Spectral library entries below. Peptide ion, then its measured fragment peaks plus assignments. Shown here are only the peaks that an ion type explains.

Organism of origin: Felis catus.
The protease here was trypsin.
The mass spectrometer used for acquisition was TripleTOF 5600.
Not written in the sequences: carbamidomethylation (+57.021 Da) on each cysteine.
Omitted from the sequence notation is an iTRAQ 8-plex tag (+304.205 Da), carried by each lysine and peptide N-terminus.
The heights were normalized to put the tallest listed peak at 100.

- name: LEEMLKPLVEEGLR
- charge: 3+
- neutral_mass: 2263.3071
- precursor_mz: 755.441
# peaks
912.513 <100> y8
418.294 <37> b1
676.386 <33> b3
1960.102 <27> b12-17
345.221 <23> y3
807.424 <17> b4
175.119 <15> y1
920.513 <14> b5
702.386 <14> y6
474.267 <13> y4
815.472 <12> y7
1352.802 <12> b6
895.488 <11> y8-17
603.304 <11> y5
390.300 <11> a1
519.348 <9> a2
1344.794 <7> y9
902.489 <6> b5-18
158.091 <6> y1-17
Estimated confidence: 0.99

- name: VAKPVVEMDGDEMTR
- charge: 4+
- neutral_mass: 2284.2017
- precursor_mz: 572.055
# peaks
907.611 <100> b3
404.278 <61> b1
708.300 <59> y6
536.251 <48> y4
823.330 <45> y7
169.134 <34> int(PV-28)
475.316 <33> b2
954.372 <28> y8
1103.733 <21> b5
407.209 <21> y3
197.128 <20> int(PV)
175.120 <18> y1
1075.740 <12> a5
259.140 <12> y2-17
879.618 <12> a3
1083.410 <12> y9
518.235 <9> y4-18
376.282 <9> a1
288.084 <9> int(DGD)
233.095 <9> int(MT)
276.168 <8> y2
1065.400 <7> y9-18
302.099 <7> int(GDE)
229.119 <7> int(VE)
158.092 <7> y1-17
173.057 <7> int(DG)
504.349 <6> int(AK)
104.053 <6> immonium M
651.269 <5> y5
425.242 <5> int(PVVE)
Estimated confidence: 0.99

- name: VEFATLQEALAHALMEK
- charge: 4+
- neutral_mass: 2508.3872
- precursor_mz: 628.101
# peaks
533.319 <100> b2
404.278 <65> b1
680.383 <43> b3
110.071 <35> immonium H
751.424 <35> b4
451.317 <31> y1
209.103 <27> int(AH)
652.393 <26> a3
834.446 <25> b13-18^2
711.408 <22> y3
834.478 <22> b5-18
824.479 <21> y4
305.213 <18> tag ion
895.526 <17> y5
580.364 <15> y2
329.143 <14> int(QEA)
181.109 <13> int(AH-28)
322.187 <12> int(LAH)
258.108 <10> int(QE)
393.224 <9> int(ALAH)
852.488 <8> b5
242.148 <8> int(LQ)
505.318 <8> a2
1527.827 <8> y11-17
314.171 <7> int(EAL)
1032.587 <7> y6
280.141 <6> int(AHA)
376.278 <6> a1
516.786 <5> y6^2
Estimated confidence: 0.99

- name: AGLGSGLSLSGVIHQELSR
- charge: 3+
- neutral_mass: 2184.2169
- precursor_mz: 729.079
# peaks
769.394 <100> y6
1125.594 <72> y10
747.429 <66> b6
376.242 <47> b1
882.481 <43> y7
546.350 <42> b3
947.541 <42> b8
929.526 <36> b8-18
433.269 <33> b2
1038.567 <32> y9
860.509 <32> b7
1325.707 <30> y12
632.325 <26> y5
690.416 <25> b5
603.375 <25> b4
504.286 <21> y4
1204.668 <18> b11
266.126 <18> int(HQ)
752.361 <17> y6-17
1238.664 <16> y11
672.403 <16> b5-18
518.362 <15> a3
751.387 <15> y6-18
981.539 <14> y8
110.071 <13> immonium H
865.461 <13> y7-17
305.212 <13> tag ion
508.250 <11> int(IHQE)
1307.720 <11> y12-18
201.123 <11> int(LS)
175.117 <10> y1
Estimated confidence: 0.99

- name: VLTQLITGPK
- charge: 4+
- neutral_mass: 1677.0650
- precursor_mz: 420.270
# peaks
451.313 <100> y1
728.459 <37> b4-18
548.369 <37> y2
600.409 <25> b3-18
605.391 <25> y3
746.461 <25> b4
376.288 <22> a1
859.539 <21> b5
343.193 <19> int(LTQ)
706.437 <17> y4
618.416 <12> b3
489.364 <10> a2
Estimated confidence: 0.99

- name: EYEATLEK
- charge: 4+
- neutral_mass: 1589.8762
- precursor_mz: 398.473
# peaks
434.254 <100> b1
136.076 <99> immonium Y
597.310 <48> b2
305.211 <46> tag ion
451.320 <39> y1
726.362 <33> b3
569.324 <23> a2
580.350 <14> y2
562.349 <9> y2-18
797.398 <9> b4
406.258 <8> a1
579.333 <8> y7^2
698.375 <8> a3
Estimated confidence: 0.99